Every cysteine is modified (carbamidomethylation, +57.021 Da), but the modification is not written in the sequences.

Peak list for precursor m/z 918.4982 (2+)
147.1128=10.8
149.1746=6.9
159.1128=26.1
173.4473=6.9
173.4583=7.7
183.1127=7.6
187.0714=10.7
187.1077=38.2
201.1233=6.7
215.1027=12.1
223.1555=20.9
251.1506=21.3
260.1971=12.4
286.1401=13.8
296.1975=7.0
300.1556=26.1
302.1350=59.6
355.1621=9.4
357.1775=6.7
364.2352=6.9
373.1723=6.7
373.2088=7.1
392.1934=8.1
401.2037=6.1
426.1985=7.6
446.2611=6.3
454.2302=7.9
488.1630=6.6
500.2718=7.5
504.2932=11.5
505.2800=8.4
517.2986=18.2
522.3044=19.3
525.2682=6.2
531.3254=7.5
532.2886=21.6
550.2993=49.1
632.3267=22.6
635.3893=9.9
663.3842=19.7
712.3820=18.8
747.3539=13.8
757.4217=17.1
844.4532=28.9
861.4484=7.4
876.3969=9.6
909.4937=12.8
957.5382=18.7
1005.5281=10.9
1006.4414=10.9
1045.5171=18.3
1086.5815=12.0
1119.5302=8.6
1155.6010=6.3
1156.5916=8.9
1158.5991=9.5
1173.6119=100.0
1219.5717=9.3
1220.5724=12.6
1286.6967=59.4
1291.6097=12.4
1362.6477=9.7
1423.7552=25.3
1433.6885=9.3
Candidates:
#1 EGLLHISEISPERVEK, 0.99
Mods: none; Elemental formula: C80H134N22O27; Mass error: +1.6 ppm; Intensity explained: 54%; Bond coverage: 11 of 15; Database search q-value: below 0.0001; Taxon: Fusobacterium nucleatum; Neutral mass: 1834.982 Da; Stretches of unproven order: E1-G2, P11-E12, R13-E15
Assignments:
- 147.1128: y(1)
- 183.1127: int IS-H2O
- 187.0714: b(2)
- 201.1233: int IS
- 223.1555: int LH-CO
- 251.1506: int LH
- 300.1556: b(3)
- 364.2352: int LLH
- 522.3044: a(5)
- 531.3254: y(4)
- 532.2886: b(5)-H2O
- 550.2993: b(5)
- 635.3893: a(6)
- 663.3842: b(6)
- 712.3820: y(12)++
- 757.4217: y(6)
- 844.4532: y(7)
- 861.4484: b(8)-H2O
- 909.4937: prec-H2O++
- 957.5382: y(8)
- 1086.5815: y(9)
- 1155.6010: y(10)-H2O
- 1156.5916: y(10)-NH3
- 1173.6119: y(10)
- 1286.6967: y(11)
- 1423.7552: y(12)
Looks chimeric with: SVDVAAATLEEDDQELK, charge 2, m/z 916.94; its peaks: b(2) 187.1077, y(2) 260.1971, b(3) 302.1350, b(4) 401.2037, y(4) 517.2986, y(5) 632.3267, y(6) 747.3539, y(7) 876.3969, y(10) 1219.5717

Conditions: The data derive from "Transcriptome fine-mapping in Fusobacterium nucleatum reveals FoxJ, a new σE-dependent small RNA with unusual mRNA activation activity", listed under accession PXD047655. The analysed material came from Fusobacterium nucleatum subsp. nucleatum ATCC 23726. Experimental condition: strain: ATCC 23726; material: cells; genome: NZ_CP028109.1. Protease for the digest: trypsin. Spectra were acquired by HCD fragmentation; the instrument was Orbitrap Fusion.